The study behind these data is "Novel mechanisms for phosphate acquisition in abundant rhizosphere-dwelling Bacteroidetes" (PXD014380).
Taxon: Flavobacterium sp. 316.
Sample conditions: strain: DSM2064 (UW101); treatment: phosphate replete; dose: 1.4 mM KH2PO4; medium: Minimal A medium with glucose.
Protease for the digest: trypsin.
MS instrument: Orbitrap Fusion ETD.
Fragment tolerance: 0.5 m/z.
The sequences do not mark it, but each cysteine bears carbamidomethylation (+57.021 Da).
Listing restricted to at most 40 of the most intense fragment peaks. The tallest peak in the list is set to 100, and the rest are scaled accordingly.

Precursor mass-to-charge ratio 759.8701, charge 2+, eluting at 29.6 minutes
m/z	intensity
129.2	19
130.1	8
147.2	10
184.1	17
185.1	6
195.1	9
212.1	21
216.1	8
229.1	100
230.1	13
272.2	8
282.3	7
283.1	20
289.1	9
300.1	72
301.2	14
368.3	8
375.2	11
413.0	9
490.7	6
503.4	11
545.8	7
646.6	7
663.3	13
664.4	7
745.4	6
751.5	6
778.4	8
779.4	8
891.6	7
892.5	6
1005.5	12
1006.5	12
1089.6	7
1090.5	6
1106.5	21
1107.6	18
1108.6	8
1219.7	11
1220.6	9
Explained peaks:
129.2  y1-H2O
147.2  y1
212.1  b2-NH3
229.1  b2
272.2  a3
282.3  b3-H2O
283.1  b3-NH3
300.1  b3
375.2  y3
413.0  b4
503.4  y4
663.3  y5
664.4  y5 M+1
778.4  y6
891.6  y7
1005.5  y8
1089.6  y9-NH3
1106.5  y9
1107.6  y9 M+1
1219.7  y10
1220.6  y10 M+1
Putative IDs:
  NNALTNLDCKNNK, 0.99
PTMs: only the fixed ones
Formula: C60H103N21O23S
Calculated monoisotopic mass: 1517.7256 Da
Precursor mass error: +0.0 ppm
Bond coverage: 10 of 12
Observed mass: 1517.726 Da
Residues whose order the peaks leave open: none